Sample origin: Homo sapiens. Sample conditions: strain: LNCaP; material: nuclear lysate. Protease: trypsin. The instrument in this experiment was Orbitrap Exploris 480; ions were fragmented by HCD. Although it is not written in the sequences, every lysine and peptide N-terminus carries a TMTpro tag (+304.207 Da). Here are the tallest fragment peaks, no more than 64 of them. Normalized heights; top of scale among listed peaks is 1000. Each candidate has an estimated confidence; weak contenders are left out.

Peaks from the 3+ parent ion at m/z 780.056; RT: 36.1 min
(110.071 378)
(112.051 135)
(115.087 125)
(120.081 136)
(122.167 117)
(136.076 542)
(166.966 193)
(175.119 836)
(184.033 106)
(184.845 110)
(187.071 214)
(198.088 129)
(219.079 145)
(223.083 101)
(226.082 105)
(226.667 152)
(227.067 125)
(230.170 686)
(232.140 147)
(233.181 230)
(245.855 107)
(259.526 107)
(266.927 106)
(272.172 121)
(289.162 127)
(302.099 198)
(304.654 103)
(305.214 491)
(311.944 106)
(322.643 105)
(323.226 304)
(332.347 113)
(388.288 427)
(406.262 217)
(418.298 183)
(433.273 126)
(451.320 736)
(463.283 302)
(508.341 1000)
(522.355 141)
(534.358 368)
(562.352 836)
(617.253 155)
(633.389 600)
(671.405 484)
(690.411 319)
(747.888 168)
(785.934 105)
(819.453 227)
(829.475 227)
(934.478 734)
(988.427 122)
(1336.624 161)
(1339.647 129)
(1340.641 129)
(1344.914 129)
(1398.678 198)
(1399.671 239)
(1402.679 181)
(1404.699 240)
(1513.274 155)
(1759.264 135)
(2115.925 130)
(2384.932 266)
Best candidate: TGVAGEDMQDNSGTYGK
Chance of being right: 0.99
Runners-up: none in contention
Molecular formula: C85[13C]14H158N22[15N]4O36S
Share of listed intensity explained: 46%
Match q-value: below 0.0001
Taxon: Homo sapiens
Precursor neutral mass: 2337.146 Da
Order not shown by the fragments: M8-S12, G13-T14
Labelled peaks: 451.320: y1 | 508.341: y2 | 671.405: y3 | 829.475: y5 | 406.262: b1 | 463.283: b2 | 562.352: b3 | 633.389: b4 | 690.411: b5 | 819.453: b6 | 934.478: b7 | 534.358: a3 | 187.071: int(GE) | 302.099: int(GED) | 136.076: immonium Y | 305.214: whole tag